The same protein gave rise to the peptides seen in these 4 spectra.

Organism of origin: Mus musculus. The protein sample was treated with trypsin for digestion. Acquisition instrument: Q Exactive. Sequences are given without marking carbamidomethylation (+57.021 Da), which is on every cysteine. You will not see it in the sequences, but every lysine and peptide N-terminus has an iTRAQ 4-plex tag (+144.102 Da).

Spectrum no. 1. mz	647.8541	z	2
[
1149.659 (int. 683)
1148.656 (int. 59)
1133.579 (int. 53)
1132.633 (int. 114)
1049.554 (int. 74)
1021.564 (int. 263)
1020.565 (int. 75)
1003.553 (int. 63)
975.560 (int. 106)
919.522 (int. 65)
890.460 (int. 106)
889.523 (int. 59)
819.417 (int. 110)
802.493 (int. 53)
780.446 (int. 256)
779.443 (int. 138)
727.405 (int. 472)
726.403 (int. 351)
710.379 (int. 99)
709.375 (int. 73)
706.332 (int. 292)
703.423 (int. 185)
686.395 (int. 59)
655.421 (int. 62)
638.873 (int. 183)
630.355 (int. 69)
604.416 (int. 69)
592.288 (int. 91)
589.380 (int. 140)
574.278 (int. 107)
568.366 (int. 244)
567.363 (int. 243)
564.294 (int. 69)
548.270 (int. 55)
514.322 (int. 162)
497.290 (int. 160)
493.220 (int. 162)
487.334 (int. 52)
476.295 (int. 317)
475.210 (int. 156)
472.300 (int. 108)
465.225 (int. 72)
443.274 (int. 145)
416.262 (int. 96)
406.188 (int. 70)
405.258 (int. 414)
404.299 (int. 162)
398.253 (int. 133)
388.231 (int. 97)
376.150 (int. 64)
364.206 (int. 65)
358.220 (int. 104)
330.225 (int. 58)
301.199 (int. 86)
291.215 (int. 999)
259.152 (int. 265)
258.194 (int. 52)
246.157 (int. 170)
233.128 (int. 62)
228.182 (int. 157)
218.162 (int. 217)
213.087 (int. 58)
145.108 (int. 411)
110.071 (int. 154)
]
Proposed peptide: TCSVNLANK
Estimated probability: 99%
Fragment ions:
intact tag	145.108
a1	218.162
b1	246.157
y1	291.215
y2-17	388.231
y2	405.258
b2	406.188
a3	465.225
b3-18	475.210
y3	476.295
b3	493.220
a4	564.294
b4-18	574.278
y4	589.380
b4	592.288
y5-17	686.395
y5	703.423
b5	706.332
y6	802.493
b6	819.417
y7	889.523
b7	890.460
y8	1049.554

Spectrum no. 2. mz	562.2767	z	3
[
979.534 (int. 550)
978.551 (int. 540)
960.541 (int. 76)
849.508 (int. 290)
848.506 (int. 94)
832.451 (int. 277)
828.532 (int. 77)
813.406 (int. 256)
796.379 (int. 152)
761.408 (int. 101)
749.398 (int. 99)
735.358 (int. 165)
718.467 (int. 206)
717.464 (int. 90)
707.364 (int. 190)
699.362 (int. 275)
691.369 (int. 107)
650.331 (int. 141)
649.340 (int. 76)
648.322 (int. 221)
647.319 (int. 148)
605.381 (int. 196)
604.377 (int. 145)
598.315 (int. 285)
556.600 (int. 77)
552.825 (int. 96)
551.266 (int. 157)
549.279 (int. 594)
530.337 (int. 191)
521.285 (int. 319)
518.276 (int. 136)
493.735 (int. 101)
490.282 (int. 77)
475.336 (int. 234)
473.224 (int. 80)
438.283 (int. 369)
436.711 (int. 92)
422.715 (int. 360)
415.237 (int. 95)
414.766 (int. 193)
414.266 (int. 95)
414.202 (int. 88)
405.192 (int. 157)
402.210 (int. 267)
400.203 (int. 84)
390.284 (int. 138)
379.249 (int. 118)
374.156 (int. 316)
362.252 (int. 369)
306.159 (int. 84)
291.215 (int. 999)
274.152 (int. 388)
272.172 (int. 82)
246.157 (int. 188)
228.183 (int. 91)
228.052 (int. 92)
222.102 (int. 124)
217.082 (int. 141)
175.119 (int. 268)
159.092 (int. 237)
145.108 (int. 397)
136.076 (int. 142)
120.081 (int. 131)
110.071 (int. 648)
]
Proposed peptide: EQFWHNTCFK
Estimated probability: 99%
Fragment ions:
Imm-H	110.071
Imm-F	120.081
intact tag	145.108
Imm-W	159.092
a1	246.157
b1	274.152
y1	291.215
b2	402.210
b5(2+)	436.711
y2	438.283
b6(2+)	493.735
a3	521.285
b3	549.279
precursor-17(3+)	556.600
y3	598.315
y4	699.362
a4	707.364
b4	735.358
y5-17	796.379
y5	813.406

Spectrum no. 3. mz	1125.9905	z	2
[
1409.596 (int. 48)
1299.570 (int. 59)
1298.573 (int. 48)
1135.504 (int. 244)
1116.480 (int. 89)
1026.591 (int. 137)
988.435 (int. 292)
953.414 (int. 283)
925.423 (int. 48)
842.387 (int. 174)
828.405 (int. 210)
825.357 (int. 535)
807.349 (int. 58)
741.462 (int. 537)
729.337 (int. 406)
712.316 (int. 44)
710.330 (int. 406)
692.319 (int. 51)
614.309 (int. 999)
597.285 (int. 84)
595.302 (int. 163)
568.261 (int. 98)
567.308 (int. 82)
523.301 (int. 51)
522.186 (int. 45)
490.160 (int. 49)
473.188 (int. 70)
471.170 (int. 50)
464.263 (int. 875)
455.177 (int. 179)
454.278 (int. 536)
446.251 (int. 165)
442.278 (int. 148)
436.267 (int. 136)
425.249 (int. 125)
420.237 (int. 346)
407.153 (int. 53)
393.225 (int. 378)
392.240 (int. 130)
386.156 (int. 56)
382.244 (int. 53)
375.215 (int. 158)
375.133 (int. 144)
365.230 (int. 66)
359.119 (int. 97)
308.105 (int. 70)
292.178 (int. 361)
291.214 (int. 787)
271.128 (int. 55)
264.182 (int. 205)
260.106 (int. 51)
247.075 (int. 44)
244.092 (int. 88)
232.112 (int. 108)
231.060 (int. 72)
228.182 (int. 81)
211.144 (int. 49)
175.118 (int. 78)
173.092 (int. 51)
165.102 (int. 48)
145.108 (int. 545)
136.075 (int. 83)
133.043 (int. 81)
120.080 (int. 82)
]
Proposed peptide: FTAMDDQYFCVDCYK
Estimated probability: 99%
Fragment ions:
Imm-F	120.080
Imm-C(cam)	133.043
Imm-Y	136.075
intact tag	145.108
int. TA	173.092
int. DD	231.060
int. CV-28	232.112
int. DQ	244.092
int. MD	247.075
int. CV	260.106
a1	264.182
y1	291.214
b1	292.178
int. FC	308.105
int. DDQ	359.119
a2	365.230
int. CVD	375.133
b2-18	375.215
b2	393.225
int. DQY	407.153
a3	436.267
b3-18	446.251
y2	454.278
b3	464.263
int. YFC	471.170
int. MDDQ	490.160
int. DDQY	522.186
a4	567.308
y7(2+)	568.261
b4	595.302
y3-17	597.285
y3	614.309
b5-18	692.319
b5	710.330
y4-17	712.316
y4	729.337
b6-18	807.349
b6	825.357
y5	828.405
a7	925.423
b7	953.414
y6	988.435
b8	1116.480
y7	1135.504
y8	1298.573
y8+i	1299.570
y9-17	1409.596

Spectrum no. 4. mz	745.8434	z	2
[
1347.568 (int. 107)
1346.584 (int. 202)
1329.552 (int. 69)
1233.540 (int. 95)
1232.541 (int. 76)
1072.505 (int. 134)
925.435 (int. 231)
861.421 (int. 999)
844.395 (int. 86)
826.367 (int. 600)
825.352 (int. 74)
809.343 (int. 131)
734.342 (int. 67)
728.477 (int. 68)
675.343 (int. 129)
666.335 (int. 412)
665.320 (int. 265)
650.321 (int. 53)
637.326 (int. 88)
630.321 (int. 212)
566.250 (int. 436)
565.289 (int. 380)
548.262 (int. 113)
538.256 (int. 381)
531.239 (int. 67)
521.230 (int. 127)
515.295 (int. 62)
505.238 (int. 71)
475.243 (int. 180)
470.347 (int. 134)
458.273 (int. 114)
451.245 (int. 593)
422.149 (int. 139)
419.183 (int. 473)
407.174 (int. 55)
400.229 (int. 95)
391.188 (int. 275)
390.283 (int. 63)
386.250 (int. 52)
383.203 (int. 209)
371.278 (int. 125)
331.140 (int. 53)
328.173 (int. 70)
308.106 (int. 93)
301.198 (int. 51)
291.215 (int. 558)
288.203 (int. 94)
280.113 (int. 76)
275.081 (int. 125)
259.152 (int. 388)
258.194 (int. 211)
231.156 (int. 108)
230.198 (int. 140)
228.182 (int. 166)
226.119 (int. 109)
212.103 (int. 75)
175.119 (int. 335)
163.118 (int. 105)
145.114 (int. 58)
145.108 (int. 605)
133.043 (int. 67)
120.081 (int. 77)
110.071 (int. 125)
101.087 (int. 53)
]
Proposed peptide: NCFVCTNCK
Estimated probability: 99%
Fragment ions:
Imm-F	120.081
Imm-C(cam)	133.043
intact tag	145.108
a1	231.156
b1	259.152
int. NC	275.081
int. CF-28	280.113
y1	291.215
int. CF	308.106
a2	391.188
int. CFV	407.174
b2	419.183
y2	451.245
a3	538.256
y3-17	548.262
y3	565.289
b3	566.250
a4	637.326
b4	665.320
y4	666.335
y5-17	809.343
b5	825.352
y5	826.367
y6	925.435
y7	1072.505
y8	1232.541
y8+i	1233.540

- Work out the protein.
  Four and a half LIM domains 4 (Fhl4, Q8CDC8).

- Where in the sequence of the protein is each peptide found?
  EQFWHNTCFK (57-66), NCFVCTNCK (124-132), FTAMDDQYFCVDCYK (199-213), TCSVNLANK (253-261).

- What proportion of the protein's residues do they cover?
  A total of 43 of 279 residues (15%).